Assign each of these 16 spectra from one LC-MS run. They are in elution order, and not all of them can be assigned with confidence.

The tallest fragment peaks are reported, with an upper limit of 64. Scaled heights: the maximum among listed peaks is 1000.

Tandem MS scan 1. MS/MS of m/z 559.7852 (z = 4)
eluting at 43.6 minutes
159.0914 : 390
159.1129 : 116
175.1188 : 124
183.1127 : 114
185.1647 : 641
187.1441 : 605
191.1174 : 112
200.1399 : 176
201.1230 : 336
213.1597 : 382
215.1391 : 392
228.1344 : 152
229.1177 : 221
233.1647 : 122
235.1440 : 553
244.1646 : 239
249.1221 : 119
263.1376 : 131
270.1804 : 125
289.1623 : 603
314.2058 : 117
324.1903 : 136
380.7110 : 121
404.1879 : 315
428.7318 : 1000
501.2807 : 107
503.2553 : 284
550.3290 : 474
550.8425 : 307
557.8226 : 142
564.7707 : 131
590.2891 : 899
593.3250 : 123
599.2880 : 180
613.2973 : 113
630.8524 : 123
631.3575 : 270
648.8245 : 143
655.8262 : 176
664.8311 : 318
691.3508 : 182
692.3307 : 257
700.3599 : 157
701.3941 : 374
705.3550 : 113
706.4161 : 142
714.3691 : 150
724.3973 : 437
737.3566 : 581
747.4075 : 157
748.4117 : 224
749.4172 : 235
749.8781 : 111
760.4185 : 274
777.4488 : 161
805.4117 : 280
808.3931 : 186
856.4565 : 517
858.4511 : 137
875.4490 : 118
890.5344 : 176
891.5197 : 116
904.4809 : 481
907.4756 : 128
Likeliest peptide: RFEDHTKDVLSVAFSVDNR picked at isotope +1, probability 0.99
Labelled peaks:
y1+: 175.12
y2+: 289.16
y3+: 404.19
y4+: 503.26
b9++: 564.77
y5+: 590.29
b11-H2O++: 655.83
b11++: 664.83
b12-H2O++: 705.36
b12++: 714.37
y6+: 737.36
b13++: 749.88
y7+: 808.39

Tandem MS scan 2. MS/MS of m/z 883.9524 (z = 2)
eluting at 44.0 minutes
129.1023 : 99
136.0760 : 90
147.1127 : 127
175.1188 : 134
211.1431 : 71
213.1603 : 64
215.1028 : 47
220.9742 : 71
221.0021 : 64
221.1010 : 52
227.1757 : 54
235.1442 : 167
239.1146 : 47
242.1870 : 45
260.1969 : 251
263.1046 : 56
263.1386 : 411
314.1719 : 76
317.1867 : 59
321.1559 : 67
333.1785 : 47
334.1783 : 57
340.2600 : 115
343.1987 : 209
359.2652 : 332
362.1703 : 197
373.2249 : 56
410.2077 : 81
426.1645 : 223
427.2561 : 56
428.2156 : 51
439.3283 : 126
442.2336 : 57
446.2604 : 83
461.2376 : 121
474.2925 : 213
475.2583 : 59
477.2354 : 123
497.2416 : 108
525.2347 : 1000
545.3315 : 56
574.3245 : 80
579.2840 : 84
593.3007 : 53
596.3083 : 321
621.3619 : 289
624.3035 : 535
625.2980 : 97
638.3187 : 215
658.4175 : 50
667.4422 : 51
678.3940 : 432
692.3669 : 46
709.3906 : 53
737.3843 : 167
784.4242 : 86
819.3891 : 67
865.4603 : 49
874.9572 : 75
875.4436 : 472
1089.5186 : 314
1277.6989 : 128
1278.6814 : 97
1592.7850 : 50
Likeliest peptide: RIISMQMGGDLGAVYR, probability 0.45 or another sequence or form, probability 0.55
Labelled peaks:
imm. Y: 136.08
y1+: 175.12
y2-NH3+: 321.16
b11-NH3++: 593.30
y6+: 678.39
p-H2O++: 874.96
p-NH3++: 875.44
b10+: 1089.52
b15+: 1592.79

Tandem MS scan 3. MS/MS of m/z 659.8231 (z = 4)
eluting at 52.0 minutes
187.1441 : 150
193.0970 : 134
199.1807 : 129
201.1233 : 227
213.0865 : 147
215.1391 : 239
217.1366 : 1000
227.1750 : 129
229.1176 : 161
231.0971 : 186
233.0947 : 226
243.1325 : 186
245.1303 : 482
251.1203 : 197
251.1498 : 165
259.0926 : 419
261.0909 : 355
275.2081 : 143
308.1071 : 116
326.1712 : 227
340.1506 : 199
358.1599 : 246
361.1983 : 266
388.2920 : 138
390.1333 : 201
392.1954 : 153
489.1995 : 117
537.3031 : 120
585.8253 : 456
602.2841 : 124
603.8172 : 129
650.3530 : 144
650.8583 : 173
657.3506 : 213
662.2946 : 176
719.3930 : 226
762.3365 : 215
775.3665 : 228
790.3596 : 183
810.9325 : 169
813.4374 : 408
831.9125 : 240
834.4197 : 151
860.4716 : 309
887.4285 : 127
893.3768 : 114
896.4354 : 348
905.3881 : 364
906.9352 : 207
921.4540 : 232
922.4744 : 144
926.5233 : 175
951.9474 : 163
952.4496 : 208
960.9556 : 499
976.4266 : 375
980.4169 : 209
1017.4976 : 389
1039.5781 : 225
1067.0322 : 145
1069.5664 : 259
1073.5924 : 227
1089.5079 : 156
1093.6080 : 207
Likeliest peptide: LMEEVLEELNKEQESDSEDIKK picked at isotope +1, probability 0.99
Labelled peaks:
a2+: 217.14
b2+: 245.13
y2+: 275.21
int(EEV-H2O): 340.15
int(EEV): 358.16
y3+: 388.29
int(MEE): 390.13
int(MEEV): 489.20
b5+: 602.28
y6+: 719.39
y13++: 775.37
y14++: 831.91
y7+: 834.42
y15-H2O++: 887.43
y15++: 896.44
y8+: 921.45
y16-H2O++: 951.95
y16-NH3++: 952.45
y16++: 960.96
y17++: 1017.50
y18++: 1067.03

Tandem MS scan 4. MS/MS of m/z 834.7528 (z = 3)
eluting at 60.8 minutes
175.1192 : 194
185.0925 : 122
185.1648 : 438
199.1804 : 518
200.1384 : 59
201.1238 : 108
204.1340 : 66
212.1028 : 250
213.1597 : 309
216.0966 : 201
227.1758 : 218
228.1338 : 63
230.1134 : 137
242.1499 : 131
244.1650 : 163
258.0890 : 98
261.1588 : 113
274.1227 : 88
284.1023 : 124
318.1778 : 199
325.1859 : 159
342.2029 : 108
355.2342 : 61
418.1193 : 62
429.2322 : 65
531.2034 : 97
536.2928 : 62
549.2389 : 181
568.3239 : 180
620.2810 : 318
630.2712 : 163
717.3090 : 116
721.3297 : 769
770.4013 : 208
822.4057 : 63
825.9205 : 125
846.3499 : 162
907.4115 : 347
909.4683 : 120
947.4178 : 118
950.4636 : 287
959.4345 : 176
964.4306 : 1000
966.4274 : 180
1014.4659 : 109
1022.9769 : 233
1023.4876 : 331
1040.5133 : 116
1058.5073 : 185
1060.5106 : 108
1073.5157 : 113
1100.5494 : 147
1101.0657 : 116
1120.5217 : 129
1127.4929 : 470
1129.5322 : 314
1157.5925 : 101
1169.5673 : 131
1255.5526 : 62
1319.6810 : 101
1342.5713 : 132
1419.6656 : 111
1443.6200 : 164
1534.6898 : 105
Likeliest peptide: IIQTPNLWDSYEMNNIHIGNK picked at isotope +2, probability 0.99
Labelled peaks:
a2+: 199.18
b2+: 227.18
y2+: 261.16
y3+: 318.18
int(PNL): 325.19
b3+: 355.23
y5+: 568.32
y17-NH3++: 1014.47
y17++: 1022.98
y9-NH3+: 1023.49
y9+: 1040.51
y18++: 1073.52
b19++: 1120.52
y10+: 1169.57
y12+: 1419.67
y13+: 1534.69

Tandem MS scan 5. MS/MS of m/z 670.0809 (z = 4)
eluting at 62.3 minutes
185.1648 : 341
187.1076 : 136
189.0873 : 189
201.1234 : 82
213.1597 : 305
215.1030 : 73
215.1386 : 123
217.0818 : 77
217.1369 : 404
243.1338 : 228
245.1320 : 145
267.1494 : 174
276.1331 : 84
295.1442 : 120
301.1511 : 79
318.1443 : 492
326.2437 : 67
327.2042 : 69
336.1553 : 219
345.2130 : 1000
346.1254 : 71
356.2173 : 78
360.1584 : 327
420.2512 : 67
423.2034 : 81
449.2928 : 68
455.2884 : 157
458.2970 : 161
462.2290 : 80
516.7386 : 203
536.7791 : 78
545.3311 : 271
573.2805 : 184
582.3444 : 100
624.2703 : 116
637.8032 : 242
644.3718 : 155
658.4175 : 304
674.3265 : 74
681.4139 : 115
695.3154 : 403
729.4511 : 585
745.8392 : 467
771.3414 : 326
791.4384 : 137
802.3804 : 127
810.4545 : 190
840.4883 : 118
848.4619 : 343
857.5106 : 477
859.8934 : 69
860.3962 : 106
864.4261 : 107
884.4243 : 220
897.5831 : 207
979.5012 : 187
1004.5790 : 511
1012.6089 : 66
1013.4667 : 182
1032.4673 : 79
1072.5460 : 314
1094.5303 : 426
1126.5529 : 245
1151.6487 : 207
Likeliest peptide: IALHFVEFDLTDEISDRPDGSGNK picked at isotope +2, probability 0.90
Labelled peaks:
y3-NH3+: 301.15
int(TDE): 346.13
y5+: 462.23
y10++: 516.74
b9++: 536.78
y11++: 573.28
b5+: 582.34
y12++: 637.80
b6+: 681.41
y13++: 695.32
y14++: 745.84
y15++: 802.38
b7+: 810.45
y16++: 859.89
y16++ iso1: 860.40
y10+: 1032.47
b9+: 1072.55

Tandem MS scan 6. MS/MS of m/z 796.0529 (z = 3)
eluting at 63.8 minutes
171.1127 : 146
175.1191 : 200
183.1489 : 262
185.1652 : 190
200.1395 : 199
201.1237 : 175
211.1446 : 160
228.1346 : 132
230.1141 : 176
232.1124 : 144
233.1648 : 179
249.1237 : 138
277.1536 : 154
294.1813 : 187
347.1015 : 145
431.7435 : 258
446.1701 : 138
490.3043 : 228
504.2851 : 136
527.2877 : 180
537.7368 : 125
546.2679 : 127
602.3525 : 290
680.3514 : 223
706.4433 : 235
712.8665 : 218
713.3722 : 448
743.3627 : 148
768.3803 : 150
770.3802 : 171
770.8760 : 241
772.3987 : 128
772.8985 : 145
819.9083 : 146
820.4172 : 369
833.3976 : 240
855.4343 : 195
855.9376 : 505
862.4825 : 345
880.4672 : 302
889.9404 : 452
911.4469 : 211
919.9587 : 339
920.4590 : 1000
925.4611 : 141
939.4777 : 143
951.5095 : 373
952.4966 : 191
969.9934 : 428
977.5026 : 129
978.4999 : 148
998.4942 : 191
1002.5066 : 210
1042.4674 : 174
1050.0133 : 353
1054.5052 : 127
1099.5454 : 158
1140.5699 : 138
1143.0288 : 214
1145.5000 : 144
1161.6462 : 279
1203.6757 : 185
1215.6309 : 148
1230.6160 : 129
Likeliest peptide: RNMWDELEAVYDPEGIYRK picked at isotope +2, probability 0.60 or another sequence or form, probability 0.40
Labelled peaks:
y7++: 431.74
b8++: 537.74
y13-NH3++: 768.38
y7+: 862.48
y15-H2O++: 889.94
y8+: 977.50
y8+ iso1: 978.50
y9+: 1140.57
b9+: 1145.50

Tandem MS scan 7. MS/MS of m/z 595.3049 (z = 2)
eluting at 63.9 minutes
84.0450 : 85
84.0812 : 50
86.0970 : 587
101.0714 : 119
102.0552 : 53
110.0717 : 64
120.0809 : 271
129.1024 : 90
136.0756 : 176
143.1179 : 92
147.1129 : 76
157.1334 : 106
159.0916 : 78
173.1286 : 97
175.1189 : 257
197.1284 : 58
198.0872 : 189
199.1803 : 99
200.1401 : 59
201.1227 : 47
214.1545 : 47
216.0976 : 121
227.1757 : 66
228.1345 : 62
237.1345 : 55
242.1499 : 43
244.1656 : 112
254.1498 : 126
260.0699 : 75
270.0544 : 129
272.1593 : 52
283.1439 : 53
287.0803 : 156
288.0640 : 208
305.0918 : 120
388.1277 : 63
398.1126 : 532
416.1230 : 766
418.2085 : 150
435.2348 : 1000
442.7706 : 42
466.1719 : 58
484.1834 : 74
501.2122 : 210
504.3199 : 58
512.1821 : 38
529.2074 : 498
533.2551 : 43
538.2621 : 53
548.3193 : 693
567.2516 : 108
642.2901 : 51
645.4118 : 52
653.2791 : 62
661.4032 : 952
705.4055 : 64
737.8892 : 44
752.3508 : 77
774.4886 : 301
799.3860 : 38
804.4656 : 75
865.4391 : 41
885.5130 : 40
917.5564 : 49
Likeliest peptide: C(cam)GSQ(-nh3)IIIPYR, probability 0.75 or another sequence or form, probability 0.25
Labelled peaks:
imm. L/I: 86.10
imm. Y: 136.08
y1+: 175.12
int(II-CO): 199.18
int(II): 227.18
b3-H2O+: 287.08
b3+: 305.09
a4+: 388.13
b4-H2O+: 398.11
b4+: 416.12
y3-NH3+: 418.21
y3+: 435.23
a5+: 501.21
b5-NH3+: 512.18
b5+: 529.21
y4+: 548.32
b6+: 642.29
y5+: 661.40
y6+: 774.49
y7+: 885.51

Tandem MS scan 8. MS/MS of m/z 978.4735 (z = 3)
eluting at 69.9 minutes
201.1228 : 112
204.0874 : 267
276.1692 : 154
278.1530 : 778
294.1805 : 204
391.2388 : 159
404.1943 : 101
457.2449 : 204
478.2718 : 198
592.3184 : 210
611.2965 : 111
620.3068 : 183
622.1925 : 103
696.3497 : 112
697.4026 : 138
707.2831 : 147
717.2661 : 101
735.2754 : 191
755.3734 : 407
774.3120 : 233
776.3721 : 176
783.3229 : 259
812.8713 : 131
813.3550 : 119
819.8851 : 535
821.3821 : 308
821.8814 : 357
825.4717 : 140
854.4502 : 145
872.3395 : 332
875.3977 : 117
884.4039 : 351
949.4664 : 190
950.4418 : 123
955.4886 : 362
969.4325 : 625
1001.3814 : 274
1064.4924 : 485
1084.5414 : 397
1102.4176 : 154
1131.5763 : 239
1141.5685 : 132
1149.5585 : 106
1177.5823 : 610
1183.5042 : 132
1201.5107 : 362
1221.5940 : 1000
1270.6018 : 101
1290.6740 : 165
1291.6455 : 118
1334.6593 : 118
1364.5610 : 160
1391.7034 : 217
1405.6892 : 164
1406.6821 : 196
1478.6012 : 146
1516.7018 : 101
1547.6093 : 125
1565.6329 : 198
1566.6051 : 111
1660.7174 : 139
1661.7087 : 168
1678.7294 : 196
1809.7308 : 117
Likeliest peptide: FKGPGPIQSNDQEQDIIDESLYYFK picked at isotope +2, probability 0.85 or FKGPGPIQSNDQ(deam)EQDIIDESLYYFK picked at isotope +1, probability 0.10
Either deamidation, or the instrument picked a heavier isotope.
Labelled peaks (top candidate):
b2+: 276.17
y2+: 294.18
y3+: 457.24
y4+: 620.31
b7+: 697.40
b15-NH3++: 812.87
b15++: 821.38
b15++ iso1: 821.88
b8+: 825.47
y7+: 949.47
y8+: 1064.49
b11+: 1141.57
y9+: 1177.58
y10+: 1290.67
y11+: 1405.69
y11+ iso1: 1406.68
y12-NH3+: 1516.70

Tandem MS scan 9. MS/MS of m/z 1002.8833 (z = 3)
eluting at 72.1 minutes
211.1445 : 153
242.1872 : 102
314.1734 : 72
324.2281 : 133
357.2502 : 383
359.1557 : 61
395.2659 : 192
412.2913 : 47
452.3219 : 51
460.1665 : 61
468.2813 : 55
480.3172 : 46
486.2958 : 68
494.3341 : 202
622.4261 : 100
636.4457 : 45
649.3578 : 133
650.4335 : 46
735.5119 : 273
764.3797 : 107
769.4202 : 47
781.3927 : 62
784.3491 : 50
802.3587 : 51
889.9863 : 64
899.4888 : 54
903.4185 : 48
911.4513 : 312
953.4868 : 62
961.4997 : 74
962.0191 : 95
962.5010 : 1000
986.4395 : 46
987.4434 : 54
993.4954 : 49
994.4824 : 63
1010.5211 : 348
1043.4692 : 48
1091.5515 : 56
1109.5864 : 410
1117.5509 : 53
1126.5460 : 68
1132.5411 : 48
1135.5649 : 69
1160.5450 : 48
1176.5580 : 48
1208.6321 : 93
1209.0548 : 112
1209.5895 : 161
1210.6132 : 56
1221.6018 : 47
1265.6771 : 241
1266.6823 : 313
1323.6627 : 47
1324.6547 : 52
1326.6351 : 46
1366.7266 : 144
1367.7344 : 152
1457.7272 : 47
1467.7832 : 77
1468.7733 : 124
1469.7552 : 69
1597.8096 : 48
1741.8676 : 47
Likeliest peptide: LKPLIAVPTTAGTGSETTGVVVFDYEPLK picked at isotope +3, probability 0.99
Labelled peaks:
int(PL): 211.14
b2+: 242.19
int(PLI): 324.23
y3+: 357.25
int(PLIA): 395.27
b4+: 452.32
y4-H2O+: 468.28
y4+: 486.30
int(PLIAV): 494.33
b6+: 636.45
y5+: 649.36
b7+: 735.51
y6+: 764.38
b19-NH3++: 889.99
y7+: 911.45
y8-NH3+: 993.50
y8+: 1010.52
y9+: 1109.59
y22-NH3++: 1126.55
y11+: 1265.68
y11+ iso1: 1266.68
y12+: 1366.73
y12+ iso1: 1367.73
y13+: 1467.78

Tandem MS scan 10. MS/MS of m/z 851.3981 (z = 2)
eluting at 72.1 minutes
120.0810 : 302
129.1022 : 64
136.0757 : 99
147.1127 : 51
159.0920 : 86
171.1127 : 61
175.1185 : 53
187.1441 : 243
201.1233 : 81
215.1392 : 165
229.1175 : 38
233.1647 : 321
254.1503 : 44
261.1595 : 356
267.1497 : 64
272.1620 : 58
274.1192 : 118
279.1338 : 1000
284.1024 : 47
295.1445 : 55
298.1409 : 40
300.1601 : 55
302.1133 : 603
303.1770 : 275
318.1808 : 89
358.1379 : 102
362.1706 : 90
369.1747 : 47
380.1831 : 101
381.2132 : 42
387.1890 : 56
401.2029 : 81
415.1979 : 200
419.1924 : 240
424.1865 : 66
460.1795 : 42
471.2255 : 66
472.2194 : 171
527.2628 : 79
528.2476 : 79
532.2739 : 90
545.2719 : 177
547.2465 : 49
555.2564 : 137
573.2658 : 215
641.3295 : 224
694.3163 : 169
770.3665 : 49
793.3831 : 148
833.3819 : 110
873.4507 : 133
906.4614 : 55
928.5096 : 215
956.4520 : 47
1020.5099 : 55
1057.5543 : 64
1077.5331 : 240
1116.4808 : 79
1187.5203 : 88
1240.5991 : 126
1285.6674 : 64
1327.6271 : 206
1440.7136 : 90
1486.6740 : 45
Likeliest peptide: TLADLAC(cam)WEPYSFK picked at isotope +1, probability 0.90
Labelled peaks:
imm. F: 120.08
y1-H2O+: 129.10
imm. Y: 136.08
y1+: 147.11
imm. W: 159.09
a2+: 187.14
b2+: 215.14
y3+: 381.21
b4+: 401.20
y5+: 641.33
y6+: 770.37
y7+: 956.45
y8+: 1116.48
y9+: 1187.52
y12+: 1486.67

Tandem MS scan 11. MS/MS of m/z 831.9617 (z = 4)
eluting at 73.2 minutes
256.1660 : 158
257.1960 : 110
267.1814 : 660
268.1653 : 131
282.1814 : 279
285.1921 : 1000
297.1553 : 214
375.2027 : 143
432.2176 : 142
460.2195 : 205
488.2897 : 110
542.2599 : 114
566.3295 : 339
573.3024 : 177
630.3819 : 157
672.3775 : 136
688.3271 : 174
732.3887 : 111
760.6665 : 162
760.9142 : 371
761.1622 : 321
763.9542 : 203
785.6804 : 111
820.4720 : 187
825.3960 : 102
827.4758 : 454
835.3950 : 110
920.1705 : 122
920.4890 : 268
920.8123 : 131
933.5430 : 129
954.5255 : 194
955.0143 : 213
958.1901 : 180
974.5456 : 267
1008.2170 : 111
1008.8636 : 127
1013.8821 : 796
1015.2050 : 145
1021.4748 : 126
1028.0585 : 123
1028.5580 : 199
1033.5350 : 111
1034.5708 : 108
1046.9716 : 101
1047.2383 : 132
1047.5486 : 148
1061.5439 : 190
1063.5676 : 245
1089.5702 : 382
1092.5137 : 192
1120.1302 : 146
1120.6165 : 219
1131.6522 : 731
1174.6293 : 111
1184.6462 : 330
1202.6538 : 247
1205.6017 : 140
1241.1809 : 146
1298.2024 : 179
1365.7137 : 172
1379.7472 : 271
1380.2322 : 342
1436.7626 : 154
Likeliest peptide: GKVPAIYNIELAFHEDAPVKPTITNLLFGR picked at isotope +1, probability 0.85 or GKVPAIYN(deam)IELAFHEDAPVKPTITNLLFGR, probability 0.05
Either deamidation, or the instrument picked a heavier isotope.
Labelled peaks (top candidate):
a3+: 257.20
b3-H2O+: 267.18
b3-NH3+: 268.17
int(PAI): 282.18
b3+: 285.19
int(NLLF): 488.29
y10++: 566.33
y11++: 630.38
int(PAIYNI): 672.38
y27++++: 760.67
y27++++ iso1: 760.91
y27++++ iso2: 761.16
y14++: 763.95
y7+: 820.47
y24+++: 920.17
y8+: 933.54
y17++: 954.53
y27+++: 1013.88
y18++: 1028.06
y18++ iso1: 1028.56
y19++: 1063.57
y20++: 1120.13
y10+: 1131.65
y21++: 1184.65
y22++: 1241.18
y23++: 1298.20
y24++: 1379.75

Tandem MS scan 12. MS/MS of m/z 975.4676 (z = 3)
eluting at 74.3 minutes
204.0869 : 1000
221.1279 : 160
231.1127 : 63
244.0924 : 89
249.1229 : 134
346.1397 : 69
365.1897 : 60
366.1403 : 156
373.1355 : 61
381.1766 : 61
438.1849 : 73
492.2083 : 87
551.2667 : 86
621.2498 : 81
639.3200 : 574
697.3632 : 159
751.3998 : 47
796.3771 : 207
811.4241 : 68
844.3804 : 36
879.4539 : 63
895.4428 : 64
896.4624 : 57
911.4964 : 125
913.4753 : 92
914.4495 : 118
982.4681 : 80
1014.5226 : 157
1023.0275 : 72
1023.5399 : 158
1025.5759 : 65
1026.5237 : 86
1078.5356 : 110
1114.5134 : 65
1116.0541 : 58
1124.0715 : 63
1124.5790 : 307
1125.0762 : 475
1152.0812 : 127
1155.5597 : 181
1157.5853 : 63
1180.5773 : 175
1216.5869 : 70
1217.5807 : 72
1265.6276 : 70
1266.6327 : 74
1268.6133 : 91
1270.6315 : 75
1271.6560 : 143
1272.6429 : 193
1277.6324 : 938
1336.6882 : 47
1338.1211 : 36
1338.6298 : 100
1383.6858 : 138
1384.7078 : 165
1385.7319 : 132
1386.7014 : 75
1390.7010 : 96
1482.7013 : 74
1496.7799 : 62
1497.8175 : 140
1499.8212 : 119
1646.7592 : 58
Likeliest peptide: FTDQEFQSIWNHLPPTSVGFSGC(cam)IR picked at isotope +1, probability 0.99
Labelled peaks:
a2+: 221.13
b2-H2O+: 231.11
b2+: 249.12
b3-H2O+: 346.14
int(NHL): 365.19
int(DQE): 373.14
int(WNH): 438.18
b4+: 492.21
b5+: 621.25
y12++: 639.32
y7+: 796.38
y8+: 895.44
y16++: 914.45
y9+: 982.47
y19++: 1078.54
y20++: 1152.08
y11+: 1180.58
y21++: 1216.59
y12+: 1277.63
y23++: 1338.12
y23++ iso1: 1338.63
y13+: 1390.70
b13+: 1646.76

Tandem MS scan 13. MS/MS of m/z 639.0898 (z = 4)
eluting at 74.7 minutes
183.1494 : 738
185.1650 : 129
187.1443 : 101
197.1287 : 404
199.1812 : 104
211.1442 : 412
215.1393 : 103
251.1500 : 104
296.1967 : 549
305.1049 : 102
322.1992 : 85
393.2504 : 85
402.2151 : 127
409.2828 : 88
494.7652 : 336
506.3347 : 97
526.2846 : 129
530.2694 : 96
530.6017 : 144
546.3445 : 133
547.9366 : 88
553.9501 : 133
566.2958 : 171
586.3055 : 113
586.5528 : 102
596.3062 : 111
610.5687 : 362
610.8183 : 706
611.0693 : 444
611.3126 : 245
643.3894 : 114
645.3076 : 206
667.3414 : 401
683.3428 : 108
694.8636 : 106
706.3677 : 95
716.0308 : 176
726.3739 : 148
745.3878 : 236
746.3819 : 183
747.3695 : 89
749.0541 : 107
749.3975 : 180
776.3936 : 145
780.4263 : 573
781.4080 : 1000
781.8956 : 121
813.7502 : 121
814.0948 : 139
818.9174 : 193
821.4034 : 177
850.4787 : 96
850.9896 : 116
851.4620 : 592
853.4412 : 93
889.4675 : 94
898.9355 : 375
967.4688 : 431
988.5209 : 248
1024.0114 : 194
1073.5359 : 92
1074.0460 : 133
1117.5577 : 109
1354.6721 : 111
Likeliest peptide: LPPVVIHC(cam)FTGTLEHALTYLDR picked at isotope +1, probability 0.99
Labelled peaks:
a2+: 183.15
int(TL-CO): 187.14
int(PV): 197.13
b2+: 211.14
int(TL): 215.14
int(IH): 251.15
int(PVV): 296.20
int(PPVV): 393.25
int(PVVI): 409.28
y8++: 494.77
b5+: 506.33
int(PVVIH): 546.34
y4+: 566.30
y20++++: 586.31
y20++++ iso1: 586.55
y21++++: 610.57
y21++++ iso1: 610.82
y21++++ iso2: 611.07
int(PPVVIH): 643.39
y16+++: 645.31
y5+: 667.34
y12++: 694.86
int(PVVIHC(cam)): 706.37
y18+++: 716.03
y13++: 745.39
y19+++: 749.05
y6+: 780.43
y20+++: 781.41
y21+++: 813.75
y14++: 818.92
y7+: 851.46
y15++: 898.94
y16++: 967.47
y8+: 988.52
y17++: 1024.01
y18++: 1073.54
y18++ iso1: 1074.05
y9+: 1117.56

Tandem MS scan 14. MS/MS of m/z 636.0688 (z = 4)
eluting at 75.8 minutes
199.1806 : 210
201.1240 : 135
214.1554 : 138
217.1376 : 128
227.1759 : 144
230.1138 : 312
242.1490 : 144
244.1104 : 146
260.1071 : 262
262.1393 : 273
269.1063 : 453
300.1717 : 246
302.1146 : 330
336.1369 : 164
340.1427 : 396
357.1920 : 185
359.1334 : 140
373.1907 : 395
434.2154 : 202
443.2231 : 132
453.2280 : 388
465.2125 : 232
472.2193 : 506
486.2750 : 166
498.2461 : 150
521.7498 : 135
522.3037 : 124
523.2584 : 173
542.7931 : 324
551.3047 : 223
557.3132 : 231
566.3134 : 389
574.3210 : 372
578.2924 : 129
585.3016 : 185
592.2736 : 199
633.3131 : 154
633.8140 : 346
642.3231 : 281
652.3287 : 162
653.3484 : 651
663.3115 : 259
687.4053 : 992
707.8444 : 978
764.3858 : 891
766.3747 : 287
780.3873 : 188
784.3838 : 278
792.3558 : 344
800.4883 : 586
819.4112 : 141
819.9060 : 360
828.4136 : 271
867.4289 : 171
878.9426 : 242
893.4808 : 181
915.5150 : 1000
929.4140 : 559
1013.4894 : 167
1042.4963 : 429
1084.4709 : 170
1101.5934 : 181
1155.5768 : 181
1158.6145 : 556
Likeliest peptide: MHALLSMTQLMQILHEAGC(cam)IDK picked at isotope +1, probability 0.99
Labelled peaks:
int(LL-CO): 199.18
int(LS): 201.12
int(QL-CO): 214.16
int(LL): 227.18
int(TQ): 230.11
int(QL): 242.15
int(MQ): 260.11
y2+: 262.14
b2+: 269.11
b3+: 340.14
int(QLM): 373.19
b8-H2O++: 434.22
b8++: 443.22
b4+: 453.23
y8++: 465.21
int(LMQI): 486.28
b9-H2O++: 498.25
y9++: 521.75
b5+: 566.31
y10++: 578.29
y5+: 592.27
y11-H2O++: 633.31
y11-NH3++: 633.81
y11++: 642.32
b6+: 653.35
y6+: 663.31
y12++: 707.84
y13++: 764.39
b7-H2O+: 766.37
b7+: 784.38
y7+: 792.36
y14-H2O++: 819.41
y14-NH3++: 819.91
y14++: 828.41
b8-H2O+: 867.43
y15++: 878.94
y8+: 929.41
b9+: 1013.49
y9+: 1042.50
y10+: 1155.58

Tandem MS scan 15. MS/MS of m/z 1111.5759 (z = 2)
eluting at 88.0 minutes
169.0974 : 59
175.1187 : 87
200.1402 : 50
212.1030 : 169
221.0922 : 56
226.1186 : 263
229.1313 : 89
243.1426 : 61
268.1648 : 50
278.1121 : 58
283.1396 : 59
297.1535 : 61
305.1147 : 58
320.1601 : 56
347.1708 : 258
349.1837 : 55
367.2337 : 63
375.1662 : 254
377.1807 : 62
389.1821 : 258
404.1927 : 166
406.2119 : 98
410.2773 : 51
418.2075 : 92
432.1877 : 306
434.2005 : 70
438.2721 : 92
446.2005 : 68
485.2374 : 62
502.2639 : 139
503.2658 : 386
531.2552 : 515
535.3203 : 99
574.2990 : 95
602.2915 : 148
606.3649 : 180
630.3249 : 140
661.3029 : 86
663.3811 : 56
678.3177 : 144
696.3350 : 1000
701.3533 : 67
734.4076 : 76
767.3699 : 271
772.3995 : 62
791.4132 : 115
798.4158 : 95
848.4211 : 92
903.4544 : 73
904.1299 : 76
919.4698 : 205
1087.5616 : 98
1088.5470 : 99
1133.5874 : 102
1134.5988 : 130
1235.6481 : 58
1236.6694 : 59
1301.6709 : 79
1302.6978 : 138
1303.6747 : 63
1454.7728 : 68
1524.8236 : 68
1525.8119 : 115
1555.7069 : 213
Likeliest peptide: FAAPQYLGAPAPLGVAPGGYGVF picked at isotope +2, probability 0.90
Labelled peaks:
int(PGG): 212.10
int(GAP): 226.12
int(PLG): 268.16
int(GGY): 278.11
int(APGG): 283.14
int(APQ): 297.15
int(YGV): 320.16
int(PLGV): 367.23
int(PGGY): 375.17
int(GYGV): 377.18
int(PQY): 389.18
int(PGGYG): 432.19
int(PLGVA): 438.27
y4+: 485.24
int(PQYL): 502.26
int(PQYL) iso1: 503.27
int(PGGYGV): 531.26
int(PAPLGV): 535.32
int(PQYLGA): 630.32
b6-NH3+: 661.30
b6+: 678.32
y7+: 696.34
y8+: 767.37
b7+: 791.41
b8+: 848.42
b9+: 919.47
b11+: 1087.56
y12+: 1133.59
y12+ iso1: 1134.60
y14+: 1301.67
b16+: 1524.82

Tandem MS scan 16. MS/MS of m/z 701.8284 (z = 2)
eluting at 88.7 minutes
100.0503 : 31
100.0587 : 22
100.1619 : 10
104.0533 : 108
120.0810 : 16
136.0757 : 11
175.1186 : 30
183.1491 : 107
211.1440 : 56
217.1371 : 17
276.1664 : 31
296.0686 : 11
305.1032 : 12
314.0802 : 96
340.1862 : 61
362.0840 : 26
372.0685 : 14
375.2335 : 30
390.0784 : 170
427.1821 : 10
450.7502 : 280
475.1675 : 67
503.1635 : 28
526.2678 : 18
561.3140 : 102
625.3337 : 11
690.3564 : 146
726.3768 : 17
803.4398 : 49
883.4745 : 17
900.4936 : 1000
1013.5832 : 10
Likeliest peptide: C(pyrocam)DMIPIEWVTR, probability 0.70 or another sequence or form, probability 0.30
Labelled peaks:
imm. M: 104.05
y1+: 175.12
int(IP-CO): 183.15
int(IP): 211.14
y2+: 276.17
int(PIE): 340.19
a3+: 362.08
b3-H2O+: 372.07
y3+: 375.23
b3+: 390.08
y7++: 450.75
a4+: 475.17
b4+: 503.16
int(PIEW): 526.27
y4+: 561.31
int(PIEWV): 625.33
y5+: 690.36
int(PIEWVT): 726.38
y6+: 803.44
y7-NH3+: 883.47
y7+: 900.49
y8+: 1013.58

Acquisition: Origin (species): Psylliodes chrysocephalus. The sample: material: whole body, adult females (pool of 4). Peptides were produced with trypsin as the protease. Setup: Q Exactive, HCD.